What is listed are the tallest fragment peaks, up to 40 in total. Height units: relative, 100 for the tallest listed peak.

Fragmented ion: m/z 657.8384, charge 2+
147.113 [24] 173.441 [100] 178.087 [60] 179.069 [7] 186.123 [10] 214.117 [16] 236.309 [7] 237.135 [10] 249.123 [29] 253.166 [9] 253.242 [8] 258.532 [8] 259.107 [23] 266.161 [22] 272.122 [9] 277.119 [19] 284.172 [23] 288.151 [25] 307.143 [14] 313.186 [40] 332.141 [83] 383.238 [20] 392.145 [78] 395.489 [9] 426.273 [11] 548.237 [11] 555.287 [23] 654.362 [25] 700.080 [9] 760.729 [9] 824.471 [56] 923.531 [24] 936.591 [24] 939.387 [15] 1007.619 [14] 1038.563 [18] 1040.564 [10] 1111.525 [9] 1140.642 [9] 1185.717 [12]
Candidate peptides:
1) [Acetyl]-YADVGIVGDVHK, probability 85%
2) none of these, probability 15%
Chemical formula: C59H91N15O19 | Error: +0.5 ppm | Explained intensity: 51% | From protein: Electron transfer flavoprotein subunit alpha (etfA3, Q18AQ5) | Location: 304-315 | Measured neutral mass: 1313.662 Da | Stretches of unproven order: Y1-A2, G8-D9
Peak annotations: y1 (147.113); y2 (284.172); y3 (383.238); y5 (555.287); y6 (654.362); y8 (824.471); y9 (923.531); y10 (1038.563); b2 (277.119); b3 (392.145); b5 (548.237); y2-H2O (266.161); b2-H2O (259.107); a1 (178.087); a2 (249.123); VH internal (237.135); DVG internal (272.122)

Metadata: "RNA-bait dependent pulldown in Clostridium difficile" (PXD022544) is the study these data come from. organism=Clostridioides difficile 630. Sample conditions: strain: 630; material: cell lysate; extract: RNA-bait pull-down eluate (streptavidin beads). Enzyme: trypsin. These are HCD spectra acquired on Orbitrap Fusion.